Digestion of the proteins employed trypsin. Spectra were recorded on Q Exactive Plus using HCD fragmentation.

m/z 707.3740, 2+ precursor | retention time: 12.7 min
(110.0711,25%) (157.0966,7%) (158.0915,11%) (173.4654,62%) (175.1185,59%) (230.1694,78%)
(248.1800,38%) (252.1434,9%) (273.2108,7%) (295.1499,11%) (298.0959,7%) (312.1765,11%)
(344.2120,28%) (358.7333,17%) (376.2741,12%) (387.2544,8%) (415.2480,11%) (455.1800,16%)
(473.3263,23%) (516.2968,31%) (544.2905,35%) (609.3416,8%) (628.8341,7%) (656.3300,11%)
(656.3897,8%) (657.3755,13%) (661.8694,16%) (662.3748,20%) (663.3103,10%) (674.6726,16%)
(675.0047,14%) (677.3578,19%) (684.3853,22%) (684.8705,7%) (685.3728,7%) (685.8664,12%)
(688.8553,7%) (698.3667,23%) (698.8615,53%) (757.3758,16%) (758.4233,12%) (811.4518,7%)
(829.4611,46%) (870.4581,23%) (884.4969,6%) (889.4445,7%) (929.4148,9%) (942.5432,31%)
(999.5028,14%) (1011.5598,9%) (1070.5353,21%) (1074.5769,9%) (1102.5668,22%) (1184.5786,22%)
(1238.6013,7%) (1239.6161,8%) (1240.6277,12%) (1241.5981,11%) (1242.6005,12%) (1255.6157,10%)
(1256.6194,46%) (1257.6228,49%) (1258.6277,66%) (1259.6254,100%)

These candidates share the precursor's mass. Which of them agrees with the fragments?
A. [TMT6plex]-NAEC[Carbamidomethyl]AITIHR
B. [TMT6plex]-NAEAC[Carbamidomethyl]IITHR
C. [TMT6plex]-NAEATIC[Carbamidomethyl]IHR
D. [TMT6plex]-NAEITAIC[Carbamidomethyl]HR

Best fit: D
The b and y ions that match come to 10 for A, 10 for B, 12 for C and 15 for D.

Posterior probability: 0.99
Assigned peaks:
110.0711 → imm. H
158.0915 → y(1)-NH3
175.1185 → y(1)
230.1694 → cleaved tag
295.1499 → y(2)-NH3
298.0959 → internal C[Carbamidomethyl]H
312.1765 → y(2)
344.2120 → b(1)
387.2544 → a(2)
415.2480 → b(2)
455.1800 → y(3)-NH3
516.2968 → a(3)
544.2905 → b(3)
656.3300 → y(5)
657.3755 → b(4)
698.3667 → p-H2O 2+
698.8615 → p-NH3 2+
757.3758 → y(6)
758.4233 → b(5)
811.4518 → b(6)-H2O
829.4611 → b(6)
870.4581 → y(7)
942.5432 → b(7)
999.5028 → y(8)
1070.5353 → y(9)
1074.5769 → a(8)
1102.5668 → b(8)